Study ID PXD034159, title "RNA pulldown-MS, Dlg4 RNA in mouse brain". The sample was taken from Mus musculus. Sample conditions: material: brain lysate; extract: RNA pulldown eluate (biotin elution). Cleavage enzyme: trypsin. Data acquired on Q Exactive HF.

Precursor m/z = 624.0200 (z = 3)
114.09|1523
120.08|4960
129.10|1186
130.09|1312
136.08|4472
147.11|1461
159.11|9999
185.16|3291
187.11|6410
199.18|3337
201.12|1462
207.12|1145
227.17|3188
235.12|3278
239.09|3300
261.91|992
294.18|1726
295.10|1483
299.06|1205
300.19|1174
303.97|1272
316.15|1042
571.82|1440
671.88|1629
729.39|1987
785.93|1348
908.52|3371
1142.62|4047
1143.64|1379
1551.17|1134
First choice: SVILDSLPHPYAIAVFK - 0.99
Mods: none; Formula: C90H140N20O23; Precursor error: -1.0 ppm; Explained intensity: 79%; Bond coverage: 8 of 16; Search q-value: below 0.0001; Protein: Sortilin-related receptor (Sorl1, O88307); Protein positions: 954-970; Organism: Mus musculus
Annotated peaks: 159.11 a2+; 187.11 b2+; 120.08 Imm-F; 136.08 Imm-Y; 1142.62 y10+; 908.52 y8+; 199.18 int. IL-CO; 235.12 int. PH; 227.17 int. IL; 729.39 y13++; 294.18 y2+; 671.88 y12++; 201.12 int. SL; 147.11 y1+; 571.82 y10++; 785.93 y14++; 130.09 y1-NH3+; 129.10 y1-H2O+; 300.19 b3+; 207.12 int. PH-CO; 316.15 int. LDS